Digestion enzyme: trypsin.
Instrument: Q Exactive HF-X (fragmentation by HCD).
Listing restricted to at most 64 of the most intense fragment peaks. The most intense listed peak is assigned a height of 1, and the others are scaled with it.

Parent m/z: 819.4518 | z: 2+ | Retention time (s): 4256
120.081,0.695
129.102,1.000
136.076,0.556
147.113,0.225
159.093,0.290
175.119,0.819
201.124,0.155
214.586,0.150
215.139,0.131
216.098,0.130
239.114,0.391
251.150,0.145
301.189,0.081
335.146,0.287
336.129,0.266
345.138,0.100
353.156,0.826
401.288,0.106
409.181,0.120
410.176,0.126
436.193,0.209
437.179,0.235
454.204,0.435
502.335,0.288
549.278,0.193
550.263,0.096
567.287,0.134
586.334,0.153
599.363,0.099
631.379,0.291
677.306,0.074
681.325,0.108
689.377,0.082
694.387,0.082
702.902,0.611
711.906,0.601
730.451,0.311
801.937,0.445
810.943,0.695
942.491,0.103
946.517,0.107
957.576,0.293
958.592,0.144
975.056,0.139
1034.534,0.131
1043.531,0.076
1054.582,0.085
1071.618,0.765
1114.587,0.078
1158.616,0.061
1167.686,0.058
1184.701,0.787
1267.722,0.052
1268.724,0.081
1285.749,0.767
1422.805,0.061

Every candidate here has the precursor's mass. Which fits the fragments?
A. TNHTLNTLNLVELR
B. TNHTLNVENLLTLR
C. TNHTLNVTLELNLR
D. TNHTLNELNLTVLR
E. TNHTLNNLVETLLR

Choice E, TNHTLNNLVETLLR. b and y ions with a match: 12 for A, 13 for B, 12 for C, 12 for D and 16 for E.

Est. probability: 99%
Matched peaks:
175.119	y1
215.139	internal TL
216.098	b2
239.114	internal HT
335.146	b3-H2O
336.129	b3-NH3
353.156	b3
401.288	y3
436.193	b4-H2O
437.179	b4-NH3
454.204	b4
502.335	y4
549.278	b5-H2O
550.263	b5-NH3
567.287	b5
631.379	y5
681.325	b6
702.902	y12-H2O^2
711.906	y12^2
730.451	y6
810.943	p-NH3^2
957.576	y8
1054.582	y9-NH3
1071.618	y9
1167.686	y10-NH3
1184.701	y10
1268.724	y11-NH3
1285.749	y11
1422.805	y12